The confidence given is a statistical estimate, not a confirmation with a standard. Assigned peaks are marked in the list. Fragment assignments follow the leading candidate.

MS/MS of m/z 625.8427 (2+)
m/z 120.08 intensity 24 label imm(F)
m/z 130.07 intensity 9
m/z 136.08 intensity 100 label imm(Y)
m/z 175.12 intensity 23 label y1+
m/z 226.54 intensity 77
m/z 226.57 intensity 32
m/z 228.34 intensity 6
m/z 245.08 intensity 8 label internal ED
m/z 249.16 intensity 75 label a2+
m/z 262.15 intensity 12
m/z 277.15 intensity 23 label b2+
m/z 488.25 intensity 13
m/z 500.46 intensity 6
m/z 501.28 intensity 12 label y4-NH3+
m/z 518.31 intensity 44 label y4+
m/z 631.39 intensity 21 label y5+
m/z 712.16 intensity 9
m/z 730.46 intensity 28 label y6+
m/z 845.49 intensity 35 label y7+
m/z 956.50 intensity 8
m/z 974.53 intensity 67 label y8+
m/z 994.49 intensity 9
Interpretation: YLEDVLPFVR
ID confidence: secure
Modified residues: none | Monoisotopic mass: 1249.6707 Da | Precursor mass error: +0.1 ppm | Precursor neutral mass: 1249.671 Da | Order not shown by the fragments: Y1-L2, P7-V9

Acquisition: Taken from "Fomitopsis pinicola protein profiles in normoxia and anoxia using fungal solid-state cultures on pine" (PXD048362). Taxonomy: Fomitopsis pinicola. Proteolysis was carried out with trypsin. Spectra from Orbitrap Exploris 480.